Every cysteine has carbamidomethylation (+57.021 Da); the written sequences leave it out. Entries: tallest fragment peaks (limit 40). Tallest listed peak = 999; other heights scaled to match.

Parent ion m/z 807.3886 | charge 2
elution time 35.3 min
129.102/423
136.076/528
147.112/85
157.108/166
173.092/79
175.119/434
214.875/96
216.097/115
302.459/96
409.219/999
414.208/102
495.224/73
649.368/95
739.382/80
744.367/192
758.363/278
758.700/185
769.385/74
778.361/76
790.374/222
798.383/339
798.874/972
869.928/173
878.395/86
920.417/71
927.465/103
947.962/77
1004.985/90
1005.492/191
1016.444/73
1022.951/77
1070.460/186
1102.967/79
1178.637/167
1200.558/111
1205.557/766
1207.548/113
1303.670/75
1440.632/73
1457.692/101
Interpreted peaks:
* 136.076 = imm. Y
* 157.108 = y1-H2O
* 175.119 = y1
* 216.097 = internal SGA
* 409.219 = y3
* 414.208 = b3
* 798.383 = prec-H2O²⁺
* 798.874 = prec-NH3²⁺
* 927.465 = b9
* 1016.444 = y9
* 1200.558 = y11
* 1205.557 = b11
* 1440.632 = y13-NH3
Suggested sequence: RQEAINSGAYDFSR, probable, 90%
Modifications: none
Molecular formula: C68H104N22O24
Precursor mass error: +2.0 ppm
Share of listed intensity explained: 57%
Bonds covered: 5 of 13
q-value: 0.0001
Observed mass: 1612.763 Da

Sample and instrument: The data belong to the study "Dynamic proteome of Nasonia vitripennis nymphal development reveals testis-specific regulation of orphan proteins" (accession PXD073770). Sample origin: Nasonia vitripennis. The digest was prepared with trypsin. Analysis was carried out on Q Exactive HF.